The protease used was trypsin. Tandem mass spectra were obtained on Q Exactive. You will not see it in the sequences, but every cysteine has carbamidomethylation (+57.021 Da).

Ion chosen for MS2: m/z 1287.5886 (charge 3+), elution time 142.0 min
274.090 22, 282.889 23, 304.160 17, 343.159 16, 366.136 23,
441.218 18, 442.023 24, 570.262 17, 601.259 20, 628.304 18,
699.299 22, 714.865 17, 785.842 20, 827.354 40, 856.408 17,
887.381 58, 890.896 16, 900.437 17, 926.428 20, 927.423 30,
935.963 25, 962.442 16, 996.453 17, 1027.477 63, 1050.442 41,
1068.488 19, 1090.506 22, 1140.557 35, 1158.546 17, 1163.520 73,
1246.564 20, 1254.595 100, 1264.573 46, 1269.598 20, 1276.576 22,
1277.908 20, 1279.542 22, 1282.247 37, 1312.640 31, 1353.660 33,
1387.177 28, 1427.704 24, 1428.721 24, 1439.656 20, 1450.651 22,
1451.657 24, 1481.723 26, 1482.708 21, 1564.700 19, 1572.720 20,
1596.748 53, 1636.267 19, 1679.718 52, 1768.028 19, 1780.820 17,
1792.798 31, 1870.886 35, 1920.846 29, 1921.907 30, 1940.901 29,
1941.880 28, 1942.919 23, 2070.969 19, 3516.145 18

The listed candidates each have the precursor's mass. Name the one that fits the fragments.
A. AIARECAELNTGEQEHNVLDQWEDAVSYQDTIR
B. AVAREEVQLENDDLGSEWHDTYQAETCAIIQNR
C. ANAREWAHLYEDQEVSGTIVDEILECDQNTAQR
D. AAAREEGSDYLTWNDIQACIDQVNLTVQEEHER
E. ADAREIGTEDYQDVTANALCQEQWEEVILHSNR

Answer: D
The counts of b and y ions that match are 2 for A, 0 for B, 1 for C, 24 for D and 2 for E.

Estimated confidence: 90%
Assigned peaks:
304.160  y2
343.159  int(NDI)
441.218  y3
570.262  y4
628.304  b6
699.299  y5
827.354  y6
887.381  b9
926.428  y7
962.442  y16-NH3²⁺
996.453  b18²⁺
1027.477  y8
1050.442  b10
1140.557  y9
1163.520  b11
1246.564  b12-H2O
1254.595  y10
1264.573  b12
1353.660  y11
1450.651  b13
1451.657  b13+i
1481.723  y12
1564.700  b14
1572.720  b28-H2O²⁺
1596.748  y13
1679.718  b15
1792.798  b16
1920.846  b17
1940.901  y16